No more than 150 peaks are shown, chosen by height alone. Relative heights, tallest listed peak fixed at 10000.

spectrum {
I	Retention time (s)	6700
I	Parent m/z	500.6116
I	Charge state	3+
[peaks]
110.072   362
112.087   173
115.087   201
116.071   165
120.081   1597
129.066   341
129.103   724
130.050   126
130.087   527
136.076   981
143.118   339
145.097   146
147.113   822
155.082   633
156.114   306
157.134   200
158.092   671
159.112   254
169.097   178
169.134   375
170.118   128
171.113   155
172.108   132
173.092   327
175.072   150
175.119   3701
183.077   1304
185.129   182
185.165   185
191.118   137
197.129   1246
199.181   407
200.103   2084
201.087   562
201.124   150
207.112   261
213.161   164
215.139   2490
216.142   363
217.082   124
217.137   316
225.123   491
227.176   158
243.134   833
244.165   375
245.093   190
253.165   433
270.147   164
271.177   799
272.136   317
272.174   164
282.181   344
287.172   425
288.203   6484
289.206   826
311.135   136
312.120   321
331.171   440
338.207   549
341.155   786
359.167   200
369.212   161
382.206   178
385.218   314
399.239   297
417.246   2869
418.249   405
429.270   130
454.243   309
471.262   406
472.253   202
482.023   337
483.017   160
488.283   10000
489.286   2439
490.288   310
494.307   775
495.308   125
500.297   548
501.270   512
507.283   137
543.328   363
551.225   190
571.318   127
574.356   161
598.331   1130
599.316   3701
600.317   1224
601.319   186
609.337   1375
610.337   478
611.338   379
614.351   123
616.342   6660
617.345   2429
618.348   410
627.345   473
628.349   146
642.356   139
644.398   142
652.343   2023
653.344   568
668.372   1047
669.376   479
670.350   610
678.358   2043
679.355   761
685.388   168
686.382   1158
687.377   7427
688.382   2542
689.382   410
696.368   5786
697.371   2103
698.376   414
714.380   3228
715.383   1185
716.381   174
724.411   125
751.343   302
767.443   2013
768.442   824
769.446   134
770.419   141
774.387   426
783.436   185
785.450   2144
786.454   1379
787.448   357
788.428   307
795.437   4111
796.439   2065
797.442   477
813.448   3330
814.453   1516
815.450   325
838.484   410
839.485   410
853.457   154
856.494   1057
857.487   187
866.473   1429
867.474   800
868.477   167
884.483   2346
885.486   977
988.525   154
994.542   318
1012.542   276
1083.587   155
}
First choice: ELLRDSVAQAELR [high, 99%]
PTMs: none; Elemental formula: C63H110N20O22; Error: +1.7 ppm; Explained intensity: 78%; Bond coverage: 10 of 12; Taxon: Homo sapiens; Neutral mass: 1498.813 Da
Fragment matches: 112.087 -> immonium R-NH3, 143.118 -> VA-CO internal, 158.092 -> y1-NH3+, 171.113 -> VA internal, 172.108 -> AQ-CO internal, 173.092 -> AE-CO internal, 175.119 -> y1+, 183.077 -> AE-H2O internal, 199.181 -> LL-CO internal, 200.103 -> AQ internal, 201.087 -> AE internal, 215.139 -> a2+, 216.142 -> a2+ iso1, 225.123 -> b2-H2O+, 227.176 -> LL internal, 243.134 -> b2+, 271.177 -> y2-NH3+, 272.136 -> RD internal, 288.203 -> y2+, 289.206 -> y2+ iso1, 338.207 -> b3-H2O+, 341.155 -> RDS-H2O internal, 359.167 -> RDS internal, 382.206 -> y10+++, 385.218 -> y7-NH3++, 399.239 -> y3-H2O+, 417.246 -> y3+, 418.249 -> y3+ iso1, 471.262 -> y4-NH3+, 472.253 -> LRDS internal, 488.283 -> y4+, 489.286 -> y4+ iso1, 490.288 -> y4+ iso2, 494.307 -> b4-H2O+, 495.308 -> b4-H2O+ iso1, 598.331 -> y5-H2O+, 599.316 -> y5-NH3+, 600.317 -> y5-NH3+ iso1, 601.319 -> y5-NH3+ iso2, 609.337 -> b5-H2O+, 610.337 -> b5-H2O+ iso1, 611.338 -> b5-H2O+ iso2, 616.342 -> y5+, 617.345 -> y5+ iso1, 618.348 -> y5+ iso2, 627.345 -> b5+, 628.349 -> b5+ iso1, 670.350 -> y6-NH3+, 686.382 -> a6+, 687.377 -> y6+, 688.382 -> y6+ iso1, 689.382 -> y6+ iso2, 696.368 -> b6-H2O+, 697.371 -> b6-H2O+ iso1, 698.376 -> b6-H2O+ iso2, 714.380 -> b6+, 715.383 -> b6+ iso1, 716.381 -> b6+ iso2, 785.450 -> a7+, 786.454 -> a7+ iso1, 795.437 -> b7-H2O+, 796.439 -> b7-H2O+ iso1, 797.442 -> b7-H2O+ iso2, 813.448 -> b7+, 814.453 -> b7+ iso1, 815.450 -> b7+ iso2, 856.494 -> a8+, 866.473 -> b8-H2O+, 867.474 -> b8-H2O+ iso1, 868.477 -> b8-H2O+ iso2, 884.483 -> b8+, 885.486 -> b8+ iso1, 994.542 -> b9-H2O+, 1012.542 -> b9+, 1083.587 -> b10+

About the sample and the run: The sample analysed here came from Homo sapiens. Conditions of this sample: strain: HEK293T; material: cells; method: Q Exactive, data-dependent MS/MS. Protease used: trypsin. The technique used to fragment the peptides was HCD.